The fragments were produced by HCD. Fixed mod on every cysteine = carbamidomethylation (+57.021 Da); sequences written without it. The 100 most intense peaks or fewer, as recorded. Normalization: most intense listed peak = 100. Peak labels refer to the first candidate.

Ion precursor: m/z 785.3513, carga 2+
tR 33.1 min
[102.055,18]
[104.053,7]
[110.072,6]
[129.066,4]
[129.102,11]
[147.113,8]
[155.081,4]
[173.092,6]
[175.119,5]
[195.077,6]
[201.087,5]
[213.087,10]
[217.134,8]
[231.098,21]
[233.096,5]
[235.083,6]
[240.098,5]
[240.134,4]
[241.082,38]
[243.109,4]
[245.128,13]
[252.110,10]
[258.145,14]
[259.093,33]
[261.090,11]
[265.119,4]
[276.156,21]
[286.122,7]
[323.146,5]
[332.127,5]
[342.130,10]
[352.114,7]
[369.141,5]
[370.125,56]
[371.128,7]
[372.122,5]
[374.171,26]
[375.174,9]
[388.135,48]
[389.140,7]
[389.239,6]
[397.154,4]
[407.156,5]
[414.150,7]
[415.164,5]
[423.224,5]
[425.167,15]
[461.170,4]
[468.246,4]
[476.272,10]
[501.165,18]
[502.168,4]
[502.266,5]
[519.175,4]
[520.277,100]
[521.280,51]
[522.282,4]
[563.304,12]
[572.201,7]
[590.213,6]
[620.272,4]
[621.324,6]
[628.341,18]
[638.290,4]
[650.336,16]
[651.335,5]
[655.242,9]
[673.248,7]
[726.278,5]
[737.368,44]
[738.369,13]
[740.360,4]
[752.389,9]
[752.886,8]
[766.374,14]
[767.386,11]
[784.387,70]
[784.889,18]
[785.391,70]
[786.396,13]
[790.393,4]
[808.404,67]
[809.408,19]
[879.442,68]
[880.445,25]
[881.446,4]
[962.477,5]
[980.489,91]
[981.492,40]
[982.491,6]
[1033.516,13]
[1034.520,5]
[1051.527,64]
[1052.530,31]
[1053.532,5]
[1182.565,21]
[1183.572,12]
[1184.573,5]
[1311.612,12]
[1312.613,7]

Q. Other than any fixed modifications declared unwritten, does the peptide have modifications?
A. Yes, the following: deamidation on Q2.

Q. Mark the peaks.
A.
* 102.055 = a1+
* 104.053 = immonium M
* 129.102 = y1-H2O+
* 147.113 = y1+
* 155.081 = int. AT-H2O
* 173.092 = int. AT
* 231.098 = a2+
* 233.096 = int. EM-CO
* 241.082 = b2-H2O+
* 258.145 = y2-H2O+
* 259.093 = b2+
* 261.090 = int. EM
* 276.156 = y2+
* 332.127 = int. EMA
* 370.125 = b3-H2O+
* 371.128 = b3-H2O+ isotope
* 388.135 = b3+
* 389.140 = b3+ isotope
* 389.239 = y3+
* 461.170 = int. Q(deam)EMA
* 476.272 = y4+
* 501.165 = b4-H2O+
* 502.168 = b4-H2O+ isotope
* 519.175 = b4+
* 563.304 = y5+
* 572.201 = b5-H2O+
* 590.213 = b5+
* 650.336 = y6+
* 651.335 = y6+ isotope
* 673.248 = b6-H2O+
* 737.368 = y7+
* 738.369 = y7+ isotope
* 790.393 = y8-H2O+
* 808.404 = y8+
* 809.408 = y8+ isotope
* 879.442 = y9+
* 880.445 = y9+ isotope
* 881.446 = y9+ 2nd isotope
* 962.477 = y10-H2O+
* 980.489 = y10+
* 981.492 = y10+ isotope
* 982.491 = y10+ 2nd isotope
* 1033.516 = y11-H2O+
* 1034.520 = y11-H2O+ isotope
* 1051.527 = y11+
* 1052.530 = y11+ isotope
* 1053.532 = y11+ 2nd isotope
* 1182.565 = y12+
* 1183.572 = y12+ isotope
* 1184.573 = y12+ 2nd isotope
* 1311.612 = y13+
* 1312.613 = y13+ isotope

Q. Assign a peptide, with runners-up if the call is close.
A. EQ(deam)EMATAASSSSLEK
Estimated confidence: 99%

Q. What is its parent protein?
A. Actin, cytoplasmic 2 (ACTG1, P63261), residues 224 to 238 (other genes whose proteins hold it: 2).

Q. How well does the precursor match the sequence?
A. Calc. m/z 785.3511, error +0.3 ppm.

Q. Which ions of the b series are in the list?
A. b2, b3, b4 and b5.